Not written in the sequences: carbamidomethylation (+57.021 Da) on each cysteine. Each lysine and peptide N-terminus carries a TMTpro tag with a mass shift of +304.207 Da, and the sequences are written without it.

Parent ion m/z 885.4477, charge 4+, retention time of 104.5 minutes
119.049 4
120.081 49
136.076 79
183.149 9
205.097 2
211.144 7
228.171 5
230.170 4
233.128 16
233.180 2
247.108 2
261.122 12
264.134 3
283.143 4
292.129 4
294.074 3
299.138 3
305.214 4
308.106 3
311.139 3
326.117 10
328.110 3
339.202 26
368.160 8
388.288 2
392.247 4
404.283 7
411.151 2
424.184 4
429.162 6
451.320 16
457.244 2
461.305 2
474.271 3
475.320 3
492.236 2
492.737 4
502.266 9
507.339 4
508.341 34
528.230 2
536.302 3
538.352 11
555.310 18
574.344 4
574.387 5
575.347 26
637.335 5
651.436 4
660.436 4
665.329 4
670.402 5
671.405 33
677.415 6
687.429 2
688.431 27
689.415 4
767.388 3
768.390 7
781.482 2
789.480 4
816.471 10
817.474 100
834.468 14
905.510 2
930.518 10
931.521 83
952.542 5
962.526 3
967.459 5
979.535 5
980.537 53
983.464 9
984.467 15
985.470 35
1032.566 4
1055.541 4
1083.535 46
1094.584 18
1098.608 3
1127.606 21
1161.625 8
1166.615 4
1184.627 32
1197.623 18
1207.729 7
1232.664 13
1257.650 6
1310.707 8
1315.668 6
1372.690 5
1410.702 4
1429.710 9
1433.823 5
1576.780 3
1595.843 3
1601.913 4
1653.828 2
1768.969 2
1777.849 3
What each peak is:
120.081  imm(F)
136.076  imm(Y)
183.149  internal-PL-CO
205.097  internal-FG
211.144  internal-PL
233.128  internal-YP-CO
261.122  internal-YP
264.134  internal-QY-CO
283.143  internal-YF-CO
292.129  internal-QY
305.214  intact tag
311.139  internal-YF
339.202  internal-PLQ
368.160  internal-YFG
404.283  b1
424.184  internal-YYP
451.320  y1
461.305  b2
502.266  internal-PLQY
508.341  y2
575.347  b3
660.436  a4
665.329  internal-PLQYY
671.405  y3
688.431  b4
789.480  a5
817.474  b5
834.468  y4
931.521  y5
952.542  a6
962.526  b6-H2O
980.537  b6
1055.541  y14++
1094.584  y6
1127.606  b7
1166.615  b8-H2O
1184.627  b8
1257.650  y7
1315.668  b9
1372.690  b10
1429.710  b11
1576.780  b12
1595.843  y10
Match: VGNIEYFGMGGFYGFPLQYYPYYGK [99%]
Elemental formula: C161[13C]14H238N30[15N]4O42S; Error: +0.3 ppm; Backbone bonds with an ion: 20 of 24; Protein match: Sodium/potassium-transporting ATPase subunit beta-1 (Atp1b1, P07340); Residues: 225-249; Protein's organism: Rattus norvegicus; Order not shown by the fragments: Y13-F15, P16-Q18

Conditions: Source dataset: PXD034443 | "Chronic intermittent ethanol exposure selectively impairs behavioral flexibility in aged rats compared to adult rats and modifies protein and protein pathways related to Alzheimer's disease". Species of origin: Rattus norvegicus. The sample: material: hippocampus; time: young adult (8 weeks old at start); tmt mix: ethanol gavage and water gavage rats; fraction: 22. Proteins were cut into peptides with trypsin. Source instrument: Q Exactive HF.